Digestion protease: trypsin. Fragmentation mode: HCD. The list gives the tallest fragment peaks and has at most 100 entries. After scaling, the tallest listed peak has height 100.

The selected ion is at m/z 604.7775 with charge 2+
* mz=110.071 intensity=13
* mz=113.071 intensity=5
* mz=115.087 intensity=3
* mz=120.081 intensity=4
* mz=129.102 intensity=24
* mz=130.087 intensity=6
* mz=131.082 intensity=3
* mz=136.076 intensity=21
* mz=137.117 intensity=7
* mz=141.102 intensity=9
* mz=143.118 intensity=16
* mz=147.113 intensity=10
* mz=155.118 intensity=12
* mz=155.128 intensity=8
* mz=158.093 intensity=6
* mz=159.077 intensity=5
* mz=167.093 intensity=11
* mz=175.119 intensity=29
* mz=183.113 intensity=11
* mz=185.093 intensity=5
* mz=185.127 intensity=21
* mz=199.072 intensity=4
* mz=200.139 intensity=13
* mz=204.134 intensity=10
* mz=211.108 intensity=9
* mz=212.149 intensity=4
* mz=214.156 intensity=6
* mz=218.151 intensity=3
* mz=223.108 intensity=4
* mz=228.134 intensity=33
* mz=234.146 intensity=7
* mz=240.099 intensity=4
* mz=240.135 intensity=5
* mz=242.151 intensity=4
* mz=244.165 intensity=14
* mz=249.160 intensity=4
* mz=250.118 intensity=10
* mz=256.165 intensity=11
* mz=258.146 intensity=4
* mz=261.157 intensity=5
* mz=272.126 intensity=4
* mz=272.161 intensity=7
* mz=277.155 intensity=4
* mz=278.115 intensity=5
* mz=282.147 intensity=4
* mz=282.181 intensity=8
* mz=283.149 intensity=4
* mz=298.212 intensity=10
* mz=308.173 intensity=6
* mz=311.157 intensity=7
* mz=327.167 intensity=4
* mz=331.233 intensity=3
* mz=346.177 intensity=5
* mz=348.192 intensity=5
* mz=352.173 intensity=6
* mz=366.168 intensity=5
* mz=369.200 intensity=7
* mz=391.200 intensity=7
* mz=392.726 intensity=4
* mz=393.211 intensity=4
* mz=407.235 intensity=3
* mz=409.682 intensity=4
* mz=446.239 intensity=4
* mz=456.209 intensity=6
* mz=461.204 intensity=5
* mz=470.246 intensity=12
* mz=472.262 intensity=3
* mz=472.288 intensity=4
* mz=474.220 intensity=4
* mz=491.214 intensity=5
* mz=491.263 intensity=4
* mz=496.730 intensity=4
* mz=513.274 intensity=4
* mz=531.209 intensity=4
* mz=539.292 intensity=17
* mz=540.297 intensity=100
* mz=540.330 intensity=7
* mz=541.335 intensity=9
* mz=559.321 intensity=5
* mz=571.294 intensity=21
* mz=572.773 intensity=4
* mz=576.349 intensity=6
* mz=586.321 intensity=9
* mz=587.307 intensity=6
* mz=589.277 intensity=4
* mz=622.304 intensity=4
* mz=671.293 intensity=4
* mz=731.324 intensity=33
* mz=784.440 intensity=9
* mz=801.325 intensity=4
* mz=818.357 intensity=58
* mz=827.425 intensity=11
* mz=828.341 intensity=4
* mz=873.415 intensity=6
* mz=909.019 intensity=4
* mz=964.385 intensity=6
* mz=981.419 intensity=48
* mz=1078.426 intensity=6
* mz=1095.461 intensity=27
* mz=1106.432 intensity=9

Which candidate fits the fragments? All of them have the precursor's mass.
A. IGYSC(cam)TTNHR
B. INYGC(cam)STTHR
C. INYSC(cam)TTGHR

Best fit: C

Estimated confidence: 0.99
Peak assignments: 818.357 y7, 981.419 y8, 228.134 b2, 731.324 y6, 175.119 y1, 1095.461 y9, 571.294 y5, 136.076 immonium Y, 110.071 immonium H, 200.139 a2, 470.246 y4, 211.108 b2-NH3, 369.200 y3, 391.200 b3, 158.093 y1-NH3, 1078.426 y9-NH3, 352.173 y3-NH3, 964.385 y8-NH3, 461.204 b4-NH3, 366.168 y6 2+, 491.214 y8 2+, 409.682 y7 2+, 801.325 y7-NH3